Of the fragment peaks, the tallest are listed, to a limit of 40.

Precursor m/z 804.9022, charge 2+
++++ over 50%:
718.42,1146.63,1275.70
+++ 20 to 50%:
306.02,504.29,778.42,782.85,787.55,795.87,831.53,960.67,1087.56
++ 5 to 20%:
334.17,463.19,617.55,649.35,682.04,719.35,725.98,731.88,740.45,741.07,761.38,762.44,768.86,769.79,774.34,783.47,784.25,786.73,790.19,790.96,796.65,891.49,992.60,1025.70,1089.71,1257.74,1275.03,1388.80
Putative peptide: [Carbamidomethyl]-YLEGEEITIDELK
Conf.: favoured
Other possibilities: none
Observed mass: 1607.790 Da
Marked peaks: [(334.17, "b2+"), (463.19, "b3+"), (504.29, "y4+"), (617.55, "y5+"), (649.35, "b5+"), (718.42, "y6+"), (719.35, "y6+ isotope"), (778.42, "b6+"), (795.87, "p-H2O++"), (831.53, "y7+"), (891.49, "b7+"), (960.67, "y8+"), (992.60, "b8+"), (1087.56, "b9-H2O+"), (1089.71, "y9+"), (1146.63, "y10+"), (1257.74, "y11-H2O+"), (1275.70, "y11+"), (1388.80, "y12+")]

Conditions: Taxon: Bacillus subtilis subsp. subtilis str. 168. Sample details: strain: 168 trp+; material: cells; extract: Lys-C digest; method: LTQ Orbitrap Elite, CID. Note that fragmentation was by CID. The fragment scans are low resolution (about ±0.5 m/z).